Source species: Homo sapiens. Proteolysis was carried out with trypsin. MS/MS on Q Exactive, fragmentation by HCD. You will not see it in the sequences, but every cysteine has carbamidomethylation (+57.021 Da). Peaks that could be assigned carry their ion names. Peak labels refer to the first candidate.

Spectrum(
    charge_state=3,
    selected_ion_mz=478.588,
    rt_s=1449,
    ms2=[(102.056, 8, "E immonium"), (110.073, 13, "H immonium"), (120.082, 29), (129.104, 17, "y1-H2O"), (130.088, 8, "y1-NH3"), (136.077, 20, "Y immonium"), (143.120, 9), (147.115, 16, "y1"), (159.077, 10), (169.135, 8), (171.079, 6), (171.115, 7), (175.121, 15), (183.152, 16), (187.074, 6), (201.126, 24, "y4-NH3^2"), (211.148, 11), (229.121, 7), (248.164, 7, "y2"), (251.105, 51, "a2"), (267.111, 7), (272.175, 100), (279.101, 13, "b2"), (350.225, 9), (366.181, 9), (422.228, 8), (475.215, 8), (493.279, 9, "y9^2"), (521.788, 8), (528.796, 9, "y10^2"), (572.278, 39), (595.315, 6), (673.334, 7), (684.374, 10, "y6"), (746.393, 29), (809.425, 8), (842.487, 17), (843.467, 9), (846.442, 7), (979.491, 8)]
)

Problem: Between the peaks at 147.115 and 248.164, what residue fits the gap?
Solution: The gap comes to 101.049. The residue that fits is threonine (T), residue mass 101.048.

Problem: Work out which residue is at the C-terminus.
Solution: That is lysine (K).

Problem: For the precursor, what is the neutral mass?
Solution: 1432.742 Da [(m/z − 1.00728) × 3].

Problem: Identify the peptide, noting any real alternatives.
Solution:
1) DYVATSIHEAVTK (99%)

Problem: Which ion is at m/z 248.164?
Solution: Ion: y2. m/z: 248.164. Corresponds to the last 2 residues (TK), charge 1+.

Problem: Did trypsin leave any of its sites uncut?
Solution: It has none.

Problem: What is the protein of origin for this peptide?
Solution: Aspartate aminotransferase, cytoplasmic (GOT1, P17174), residues 399 to 411.